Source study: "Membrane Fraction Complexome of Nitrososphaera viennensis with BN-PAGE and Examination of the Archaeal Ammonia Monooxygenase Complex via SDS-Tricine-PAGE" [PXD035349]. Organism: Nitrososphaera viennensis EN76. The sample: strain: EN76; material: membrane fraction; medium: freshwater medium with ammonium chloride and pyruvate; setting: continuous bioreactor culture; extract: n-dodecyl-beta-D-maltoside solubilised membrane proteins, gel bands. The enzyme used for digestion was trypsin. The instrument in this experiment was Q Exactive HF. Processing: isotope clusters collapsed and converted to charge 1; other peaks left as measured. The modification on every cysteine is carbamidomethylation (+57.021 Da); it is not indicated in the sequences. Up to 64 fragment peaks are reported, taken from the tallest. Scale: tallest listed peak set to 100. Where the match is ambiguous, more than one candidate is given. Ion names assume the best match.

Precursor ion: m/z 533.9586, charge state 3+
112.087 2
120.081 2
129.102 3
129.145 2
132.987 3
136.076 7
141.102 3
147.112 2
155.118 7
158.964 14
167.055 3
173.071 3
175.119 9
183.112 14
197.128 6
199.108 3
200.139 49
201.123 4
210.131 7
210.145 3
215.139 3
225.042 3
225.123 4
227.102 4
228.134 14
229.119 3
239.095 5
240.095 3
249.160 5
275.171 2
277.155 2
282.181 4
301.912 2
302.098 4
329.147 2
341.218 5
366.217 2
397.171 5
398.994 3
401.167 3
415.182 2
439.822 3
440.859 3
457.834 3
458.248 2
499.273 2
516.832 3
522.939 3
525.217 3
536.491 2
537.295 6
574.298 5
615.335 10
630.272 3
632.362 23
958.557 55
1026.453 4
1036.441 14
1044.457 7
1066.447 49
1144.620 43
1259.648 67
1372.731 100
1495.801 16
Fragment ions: 112.087 [immonium R-NH3], 120.081 [immonium F], 175.119 [y1], 197.128 [internal VP], 200.139 [a2], 201.123 [internal LD-CO], 228.134 [b2], 229.119 [internal LD], 302.098 [internal DAD], 341.218 [b3], 366.217 [y6 2+], 401.167 [internal DADV], 415.182 [internal LDAD], 458.248 [y12 3+], 537.295 [y9 2+], 615.335 [y5-NH3], 632.362 [y5], 958.557 [y8], 1144.620 [y10], 1259.648 [y11], 1372.731 [y12]
Proposed peptide: NLLDADVQVPGFRR
Confidence: almost certain
PTMs: none
Formula: C70H114N22O21
Calculated monoisotopic mass: 1598.8529 Da
Mass error: +0.7 ppm
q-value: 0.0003
Precursor neutral mass: 1598.854 Da
Order not fixed by the main ion series: N1-L2, V7-Q8, P10-R13